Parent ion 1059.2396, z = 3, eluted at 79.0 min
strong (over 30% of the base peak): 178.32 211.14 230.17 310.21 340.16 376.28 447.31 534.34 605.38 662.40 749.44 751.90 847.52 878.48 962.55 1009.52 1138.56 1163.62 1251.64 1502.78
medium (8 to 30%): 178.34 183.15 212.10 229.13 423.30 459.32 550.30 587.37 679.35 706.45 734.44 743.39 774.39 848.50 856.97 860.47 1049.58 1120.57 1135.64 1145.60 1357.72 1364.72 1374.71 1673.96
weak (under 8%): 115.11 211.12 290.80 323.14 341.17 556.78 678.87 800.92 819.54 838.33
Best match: TK(tmt)QFIDSNPNQPLVILEMESGASAK(tmt) - secure, 99%
Mods: a TMT 6/10/11-plex tag on K2 and a TMT 6/10/11-plex tag on K25
Chemical formula: C134[13C]8H233N33[15N]2O44S
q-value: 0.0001
Measured neutral mass: 3174.697 Da
Order not shown by the fragments: T1-K2, P9-N10, P12-L13
Assignments: 183.15 int PL-CO, 211.14 int PL, 212.10 int NP, 230.17 intact tag, 310.21 int PLV, 340.16 int PNQ, 376.28 y1, 423.30 int PLVI, 447.31 y2, 459.32 b2, 534.34 y3, 550.30 int PNQPL, 587.37 b3, 605.38 y4, 662.40 y5, 678.87 b10-H2O(2+), 679.35 b10-NH3(2+), 706.45 a4, 734.44 b4, 743.39 b11-NH3(2+), 749.44 y6, 751.90 b11(2+), 847.52 b5, 856.97 b13(2+), 860.47 y7-H2O, 878.48 y7, 962.55 b6, 1009.52 y8, 1049.58 b7, 1138.56 y9, 1145.60 b8-H2O, 1163.62 b8, 1251.64 y10, 1364.72 y11, 1374.71 b10, 1502.78 b11, 1673.96 y14

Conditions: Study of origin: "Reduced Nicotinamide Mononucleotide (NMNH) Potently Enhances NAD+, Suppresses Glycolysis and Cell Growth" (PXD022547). Biological source: Homo sapiens. Sample details: material: cultured cells. Cleaved with trypsin. Acquisition details: instrument Orbitrap Fusion Lumos, fragmentation HCD.